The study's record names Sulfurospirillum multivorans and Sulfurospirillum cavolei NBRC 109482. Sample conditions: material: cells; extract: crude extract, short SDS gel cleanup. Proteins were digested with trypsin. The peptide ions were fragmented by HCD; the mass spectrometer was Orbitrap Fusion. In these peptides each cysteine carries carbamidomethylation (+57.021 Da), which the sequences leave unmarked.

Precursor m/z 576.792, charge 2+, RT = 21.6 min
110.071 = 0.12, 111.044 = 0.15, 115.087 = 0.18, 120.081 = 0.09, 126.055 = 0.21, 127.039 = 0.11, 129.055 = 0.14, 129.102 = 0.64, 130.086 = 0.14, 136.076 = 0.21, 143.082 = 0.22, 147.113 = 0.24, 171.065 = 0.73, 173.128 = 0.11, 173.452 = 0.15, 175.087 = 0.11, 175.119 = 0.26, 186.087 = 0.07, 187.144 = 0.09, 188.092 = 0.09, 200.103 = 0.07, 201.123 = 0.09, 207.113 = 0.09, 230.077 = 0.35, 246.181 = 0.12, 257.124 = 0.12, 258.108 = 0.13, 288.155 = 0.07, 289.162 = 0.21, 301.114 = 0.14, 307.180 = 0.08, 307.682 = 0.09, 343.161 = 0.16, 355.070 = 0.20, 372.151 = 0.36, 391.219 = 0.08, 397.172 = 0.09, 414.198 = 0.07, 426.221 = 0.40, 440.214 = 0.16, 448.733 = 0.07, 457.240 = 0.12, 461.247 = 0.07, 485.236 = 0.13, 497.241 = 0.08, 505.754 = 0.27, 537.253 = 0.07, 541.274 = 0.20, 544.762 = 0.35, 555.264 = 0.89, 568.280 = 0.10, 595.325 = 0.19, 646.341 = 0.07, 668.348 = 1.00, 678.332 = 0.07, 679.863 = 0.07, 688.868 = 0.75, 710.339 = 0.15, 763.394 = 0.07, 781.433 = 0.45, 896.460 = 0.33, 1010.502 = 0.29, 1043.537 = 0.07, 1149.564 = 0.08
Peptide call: AANDLIEHNR (99%)
Molecular formula: C47H77N17O17
Cleavages seen: 9 of 9
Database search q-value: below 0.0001
Protein match: DNA 3'-5' helicase (SMUL_2272, A0AA86E043)
Location: 284-293
Organism: Sulfurospirillum multivorans
Precursor neutral mass: 1151.569 Da
Annotated peaks:
110.071 = 0.12 immonium H, 111.044 = 0.15 ?, 115.087 = 0.18 a2, 120.081 = 0.09 ?, 126.055 = 0.21 ?, 127.039 = 0.11 ?, 129.055 = 0.14 ?, 129.102 = 0.64 ?, 130.086 = 0.14 ?, 136.076 = 0.21 ?, 143.082 = 0.22 b2, 147.113 = 0.24 ?, 171.065 = 0.73 ?, 173.128 = 0.11 ?, 173.452 = 0.15 ?, 175.087 = 0.11 ?, 175.119 = 0.26 y1, 186.087 = 0.07 int. AN, 187.144 = 0.09 ?, 188.092 = 0.09 ?, 200.103 = 0.07 ?, 201.123 = 0.09 ?, 207.113 = 0.09 ?, 230.077 = 0.35 int. ND, 246.181 = 0.12 ?, 257.124 = 0.12 b3, 258.108 = 0.13 ?, 288.155 = 0.07 ?, 289.162 = 0.21 y2, 301.114 = 0.14 int. AND, 307.180 = 0.08 ?, 307.682 = 0.09 ?, 343.161 = 0.16 int. NDL, 355.070 = 0.20 ?, 372.151 = 0.36 b4, 391.219 = 0.08 y6++, 397.172 = 0.09 ?, 414.198 = 0.07 int. ANDL, 426.221 = 0.40 y3, 440.214 = 0.16 ?, 448.733 = 0.07 y7++, 457.240 = 0.12 a5, 461.247 = 0.07 ?, 485.236 = 0.13 b5, 497.241 = 0.08 y8-NH3++, 505.754 = 0.27 y8++, 537.253 = 0.07 y4-H2O, 541.274 = 0.20 y9++, 544.762 = 0.35 ?, 555.264 = 0.89 y4, 568.280 = 0.10 parent-NH3++, 595.325 = 0.19 ?, 646.341 = 0.07 ?, 668.348 = 1.00 y5, 678.332 = 0.07 ?, 679.863 = 0.07 ?, 688.868 = 0.75 ?, 710.339 = 0.15 b7-NH3, 763.394 = 0.07 ?, 781.433 = 0.45 y6, 896.460 = 0.33 y7, 1010.502 = 0.29 y8, 1043.537 = 0.07 ?, 1149.564 = 0.08 ?